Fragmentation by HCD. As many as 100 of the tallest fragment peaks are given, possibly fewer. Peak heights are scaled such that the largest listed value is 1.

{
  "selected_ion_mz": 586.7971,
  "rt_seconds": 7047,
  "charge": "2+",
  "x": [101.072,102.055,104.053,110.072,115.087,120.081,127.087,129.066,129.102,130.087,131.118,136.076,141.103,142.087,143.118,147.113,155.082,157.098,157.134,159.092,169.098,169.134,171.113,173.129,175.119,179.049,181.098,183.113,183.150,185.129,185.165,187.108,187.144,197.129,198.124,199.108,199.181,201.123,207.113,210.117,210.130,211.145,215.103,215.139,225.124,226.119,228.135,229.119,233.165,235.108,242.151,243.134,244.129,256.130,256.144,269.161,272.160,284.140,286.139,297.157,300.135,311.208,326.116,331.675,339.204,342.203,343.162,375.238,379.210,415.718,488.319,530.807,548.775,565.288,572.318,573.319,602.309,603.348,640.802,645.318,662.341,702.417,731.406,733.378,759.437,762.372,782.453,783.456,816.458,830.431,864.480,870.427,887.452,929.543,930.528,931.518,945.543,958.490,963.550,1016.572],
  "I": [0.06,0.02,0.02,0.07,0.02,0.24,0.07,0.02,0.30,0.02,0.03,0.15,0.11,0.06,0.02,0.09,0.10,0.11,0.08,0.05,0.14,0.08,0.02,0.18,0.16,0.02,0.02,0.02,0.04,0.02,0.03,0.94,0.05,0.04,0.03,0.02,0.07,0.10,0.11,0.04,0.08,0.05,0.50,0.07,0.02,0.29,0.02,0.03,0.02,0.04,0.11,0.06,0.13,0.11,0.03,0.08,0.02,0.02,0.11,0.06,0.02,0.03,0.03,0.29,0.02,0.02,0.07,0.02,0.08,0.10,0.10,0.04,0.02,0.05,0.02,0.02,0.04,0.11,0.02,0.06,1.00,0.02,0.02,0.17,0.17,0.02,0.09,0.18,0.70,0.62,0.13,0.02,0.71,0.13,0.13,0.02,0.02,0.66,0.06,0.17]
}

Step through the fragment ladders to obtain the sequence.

For the precursor at m/z 586.7971 in charge state 2+, the neutral mass is 1171.580 Da.

From the C-terminus, the y series, with water plus one proton (19.018) as its origin:
y1 175.119: +156.101 = R
y3 379.210: +204.091 = a gap, perhaps F + G
y4 565.288: +186.078 = W
y5 662.341: +97.053 = P
y6 733.378: +71.037 = A
y7 830.431: +97.053 = P
y8 887.452: +57.021 = G
y9 958.490: +71.038 = A
Step from the last y ion to MH+: 214.10 = a gap, perhaps D + V

The b ladder begins at 1.007 (a proton) and is read from the N-terminus:
b2 215.103: +214.096 = a gap, perhaps D + V
b3 286.139: +71.036 = A
b4 343.162: +57.023 = G

From these steps alone: <214.096>AGPAPW<204.091>R.

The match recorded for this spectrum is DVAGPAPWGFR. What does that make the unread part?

DV accounts for the 214.096 gap (calc. 214.095).
GF accounts for the 204.091 gap (calc. 204.090).
Whole peptide: calculated 1171.577 Da, measured 1171.580.

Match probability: 0.99
Peak annotations: internal-AG-CO = 101.072, immonium F = 120.081, internal-GP-CO = 127.087, internal-AG = 129.066, internal-PA-CO = 141.103, internal-VA-CO = 143.118, internal-GP = 155.082, immonium W = 159.092, internal-PA = 169.098, internal-VA = 171.113, y1 = 175.119, a2 = 187.108, b2 = 215.103, internal-AGP = 226.119, internal-VAG = 228.135, internal-PW-CO = 256.144, internal-PW = 284.140, b3 = 286.139, internal-AGPA = 297.157, y5^2+ = 331.675, b4 = 343.162, y3 = 379.210, y7^2+ = 415.718, y4 = 565.288, y5-NH3 = 645.318, y5 = 662.341, y6 = 733.378, y7 = 830.431, y8-NH3 = 870.427, y8 = 887.452, y9 = 958.490